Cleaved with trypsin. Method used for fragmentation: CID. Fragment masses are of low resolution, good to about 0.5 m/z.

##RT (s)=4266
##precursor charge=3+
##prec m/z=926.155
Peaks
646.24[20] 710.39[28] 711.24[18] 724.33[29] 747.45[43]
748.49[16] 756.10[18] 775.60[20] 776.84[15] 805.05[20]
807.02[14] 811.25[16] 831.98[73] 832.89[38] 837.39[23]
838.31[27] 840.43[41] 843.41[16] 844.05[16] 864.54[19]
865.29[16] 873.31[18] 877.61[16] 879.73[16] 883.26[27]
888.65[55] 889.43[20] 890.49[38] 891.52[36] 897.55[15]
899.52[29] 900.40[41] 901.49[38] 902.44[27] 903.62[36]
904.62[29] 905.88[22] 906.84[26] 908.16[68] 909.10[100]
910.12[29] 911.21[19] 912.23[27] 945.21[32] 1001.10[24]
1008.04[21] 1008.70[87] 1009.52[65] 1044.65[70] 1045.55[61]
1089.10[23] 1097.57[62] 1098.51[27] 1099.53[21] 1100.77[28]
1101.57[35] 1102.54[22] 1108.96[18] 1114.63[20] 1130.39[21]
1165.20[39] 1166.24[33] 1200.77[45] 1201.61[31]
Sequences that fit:
* FTQAQLAQLINEKPQIIQEYESGK	high
PTMs: none
Theoretical neutral mass: 2775.4443 Da
Explained intensity: 24%
Measured neutral mass: 2775.443 Da
Interpreted peaks:
m/z 710.39: y12²⁺
m/z 831.98: y14²⁺
m/z 840.43: y7
m/z 888.65: y15²⁺ or b8
m/z 945.21: y16²⁺
m/z 1044.65: y18²⁺
m/z 1097.57: b19²⁺
m/z 1101.57: y19²⁺
m/z 1114.63: b10
m/z 1165.20: y20²⁺
m/z 1200.77: y21²⁺